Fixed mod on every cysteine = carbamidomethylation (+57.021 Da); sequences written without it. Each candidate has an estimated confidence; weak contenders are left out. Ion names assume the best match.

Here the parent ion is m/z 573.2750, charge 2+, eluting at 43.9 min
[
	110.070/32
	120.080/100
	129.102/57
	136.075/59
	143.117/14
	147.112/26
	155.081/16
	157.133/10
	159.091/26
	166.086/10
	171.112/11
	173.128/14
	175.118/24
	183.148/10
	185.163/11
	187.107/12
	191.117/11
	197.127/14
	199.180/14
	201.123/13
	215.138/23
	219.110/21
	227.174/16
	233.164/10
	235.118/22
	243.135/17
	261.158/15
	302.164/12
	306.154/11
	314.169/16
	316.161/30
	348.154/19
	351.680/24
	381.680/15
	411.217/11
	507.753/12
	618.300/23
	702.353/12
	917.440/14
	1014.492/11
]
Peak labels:
166.086 → y1
618.300 → y5
917.440 → y8
1014.492 → y9
507.753 → y9^2
381.680 → b7^2
306.154 → internal PHA
110.070 → imm H
120.080 → imm F
Proposed peptide: MPGIEPHAFF
Probability: 80%
Neutral mass: 1144.535 Da

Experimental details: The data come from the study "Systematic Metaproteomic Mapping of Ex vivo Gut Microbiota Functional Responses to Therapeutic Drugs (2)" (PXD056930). The sample: organism: human gut metagenome; material: feces (ex vivo cultured gut microbiota). The peptides come from proteins digested with trypsin. Acquisition: HCD on Orbitrap Exploris 480.